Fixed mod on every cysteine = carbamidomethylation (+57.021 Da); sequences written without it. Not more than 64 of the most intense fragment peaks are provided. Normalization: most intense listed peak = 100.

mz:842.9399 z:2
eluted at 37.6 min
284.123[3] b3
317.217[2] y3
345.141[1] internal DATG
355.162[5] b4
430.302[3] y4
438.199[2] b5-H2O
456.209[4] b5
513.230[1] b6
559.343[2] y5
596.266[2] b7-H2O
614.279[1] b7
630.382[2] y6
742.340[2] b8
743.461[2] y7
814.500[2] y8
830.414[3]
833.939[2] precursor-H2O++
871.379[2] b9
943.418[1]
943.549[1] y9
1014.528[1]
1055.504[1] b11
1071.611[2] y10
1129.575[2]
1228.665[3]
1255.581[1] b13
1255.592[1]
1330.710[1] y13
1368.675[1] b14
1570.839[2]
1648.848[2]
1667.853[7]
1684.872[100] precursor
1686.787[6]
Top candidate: PADATGTQEALAEIVAK (almost certain)
Molecular formula: C72H121N19O27
Mass error: -1.6 ppm
From protein: Protein-glutamate methylesterase/protein-glutamine glutaminase 1 (cheB1, O87717)
Organism: Caulobacter vibrioides
Stretches of unproven order: P1-D3, V15-K17

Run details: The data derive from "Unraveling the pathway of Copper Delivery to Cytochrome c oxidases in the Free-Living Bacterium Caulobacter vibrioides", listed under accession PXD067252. Source species: Caulobacter vibrioides NA1000. Protease for the digest: trypsin. Instrument: timsTOF Pro.